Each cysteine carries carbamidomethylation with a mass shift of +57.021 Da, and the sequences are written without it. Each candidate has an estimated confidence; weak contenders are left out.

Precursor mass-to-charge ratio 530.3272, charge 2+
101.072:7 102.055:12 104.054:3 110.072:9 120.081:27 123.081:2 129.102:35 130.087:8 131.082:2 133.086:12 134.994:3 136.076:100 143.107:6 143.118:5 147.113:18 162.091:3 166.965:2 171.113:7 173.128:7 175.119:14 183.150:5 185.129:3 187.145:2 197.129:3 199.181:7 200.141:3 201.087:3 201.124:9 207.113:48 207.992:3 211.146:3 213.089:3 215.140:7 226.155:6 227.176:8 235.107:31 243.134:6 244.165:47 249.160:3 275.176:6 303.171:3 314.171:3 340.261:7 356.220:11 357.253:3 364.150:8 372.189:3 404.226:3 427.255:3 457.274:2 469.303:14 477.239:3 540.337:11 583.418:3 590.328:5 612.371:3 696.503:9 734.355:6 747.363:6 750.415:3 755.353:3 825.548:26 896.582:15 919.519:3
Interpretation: YAELLLIPK - 99%
Mods: none
Chemical formula: C52H86N10O13
Precursor mass error: +2.1 ppm
Intensity explained: 70%
Bond coverage: 8 of 8
Protein: Probable E3 ubiquitin-protein ligase HERC1 (HERC1, Q15751)
Position in protein: 2528-2536
Neutral mass: 1058.640 Da
Marked peaks: 102.055 immonium E | 129.102 y1-H2O | 130.087 y1-NH3 | 136.076 immonium Y | 147.113 y1 | 183.150 int IP-CO | 199.181 int LL-CO | 201.087 int AE | 207.113 a2 | 211.146 int IP | 215.140 int EL-CO | 226.155 y2-H2O | 227.176 int LL | 235.107 b2 | 243.134 int EL | 244.165 y2 | 314.171 int AEL | 340.261 int LLL | 356.220 int ELL | 357.253 y3 | 364.150 b3 | 427.255 int AELL | 469.303 int ELLL | 477.239 b4 | 583.418 y5 | 590.328 b5 | 696.503 y6 | 825.548 y7 | 896.582 y8

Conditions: The sample material stems from Homo sapiens. Sample conditions: strain: HCC1143; material: cells; extract: HLA class I bound peptides (immunoprecipitation); method: Q Exactive. Fragmentation technique: HCD.